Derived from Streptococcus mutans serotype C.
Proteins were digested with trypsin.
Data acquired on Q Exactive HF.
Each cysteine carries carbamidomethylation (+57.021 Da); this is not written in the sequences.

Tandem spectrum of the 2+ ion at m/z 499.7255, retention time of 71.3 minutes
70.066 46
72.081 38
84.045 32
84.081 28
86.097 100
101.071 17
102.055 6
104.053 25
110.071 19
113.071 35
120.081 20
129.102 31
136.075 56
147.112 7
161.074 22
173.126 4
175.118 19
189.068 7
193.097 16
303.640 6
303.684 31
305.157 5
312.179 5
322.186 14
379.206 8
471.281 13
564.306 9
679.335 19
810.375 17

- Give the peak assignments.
  y1 175.12, y2 322.19, y4 564.31, y5 679.34, y6 810.38, b2 189.07, y2-17 305.16, a2 161.07, immonium E-18 84.05, immonium L/I 86.10, immonium E 102.06, immonium M 104.05, immonium F 120.08

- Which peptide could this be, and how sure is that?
  * GMMDLEFR | 99%

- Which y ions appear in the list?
  y1, y2, y4, y5 and y6.

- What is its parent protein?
  tRNA epoxyqueuosine(34) reductase QueG (queG, A0AAX1K3K0), residues 221 to 228.

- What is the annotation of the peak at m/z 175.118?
  m/z 175.118, ion y1, the last residue (R), charge 1+.